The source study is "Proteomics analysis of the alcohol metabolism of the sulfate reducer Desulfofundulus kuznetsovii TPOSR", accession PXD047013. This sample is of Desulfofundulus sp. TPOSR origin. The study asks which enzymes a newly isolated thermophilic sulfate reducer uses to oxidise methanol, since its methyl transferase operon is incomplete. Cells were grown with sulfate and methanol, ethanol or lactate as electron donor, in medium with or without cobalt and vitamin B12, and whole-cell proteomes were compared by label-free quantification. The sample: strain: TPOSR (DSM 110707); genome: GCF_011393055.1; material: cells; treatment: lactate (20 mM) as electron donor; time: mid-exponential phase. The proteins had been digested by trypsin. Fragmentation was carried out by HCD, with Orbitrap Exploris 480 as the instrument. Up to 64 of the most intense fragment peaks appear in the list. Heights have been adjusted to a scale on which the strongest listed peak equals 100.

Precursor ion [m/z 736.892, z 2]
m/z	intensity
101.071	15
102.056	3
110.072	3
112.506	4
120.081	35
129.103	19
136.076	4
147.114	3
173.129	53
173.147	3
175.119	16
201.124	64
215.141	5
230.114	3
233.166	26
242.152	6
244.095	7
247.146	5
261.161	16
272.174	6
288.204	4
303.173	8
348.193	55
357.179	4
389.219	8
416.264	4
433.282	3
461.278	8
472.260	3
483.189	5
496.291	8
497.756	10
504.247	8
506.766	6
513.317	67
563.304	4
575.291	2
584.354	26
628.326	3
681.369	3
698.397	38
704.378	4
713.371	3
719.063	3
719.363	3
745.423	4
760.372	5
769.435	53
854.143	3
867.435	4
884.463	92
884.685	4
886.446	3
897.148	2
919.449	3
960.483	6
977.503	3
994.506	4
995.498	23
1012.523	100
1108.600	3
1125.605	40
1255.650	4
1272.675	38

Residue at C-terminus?
R, that is, arginine.

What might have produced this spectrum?
1. TVFLQDANAPQIR: 90%

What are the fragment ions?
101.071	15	Imm-Q
102.056	3	?
110.072	3	?
112.506	4	?
120.081	35	Imm-F
129.103	19	?
136.076	4	?
147.114	3	?
173.129	53	a2
173.147	3	?
175.119	16	y1
201.124	64	b2
215.141	5	?
230.114	3	?
233.166	26	int. FL-CO
242.152	6	int. LQ
244.095	7	int. QD
247.146	5	int. VF
261.161	16	int. FL
272.174	6	?
288.204	4	y2
303.173	8	?
348.193	55	b3
357.179	4	int. LQD
389.219	8	int. FLQ
416.264	4	y3
433.282	3	a4
461.278	8	b4
472.260	3	?
483.189	5	?
496.291	8	y4-NH3
497.756	10	y9-H2O²⁺
504.247	8	int. FLQD
506.766	6	y9²⁺
513.317	67	y4
563.304	4	y10²⁺
575.291	2	?
584.354	26	y5
628.326	3	y11-NH3²⁺
681.369	3	y6-NH3
698.397	38	y6
704.378	4	?
713.371	3	?
719.063	3	?
719.363	3	?
745.423	4	?
760.372	5	?
769.435	53	y7
854.143	3	?
867.435	4	y8-NH3
884.463	92	y8
884.685	4	?
886.446	3	?
897.148	2	?
919.449	3	?
960.483	6	b9
977.503	3	?
994.506	4	y9-H2O
995.498	23	y9-NH3
1012.523	100	y9
1108.600	3	?
1125.605	40	y10
1255.650	4	y11-NH3
1272.675	38	y11

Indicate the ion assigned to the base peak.
m/z 1012.523 is labelled y9, which refers to the last 9 residues (QDANAPQIR), charge 1+.

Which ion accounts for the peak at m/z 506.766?
The peak at m/z 506.766 is assigned to y9²⁺, which represents the last 9 residues (QDANAPQIR), charge 2+.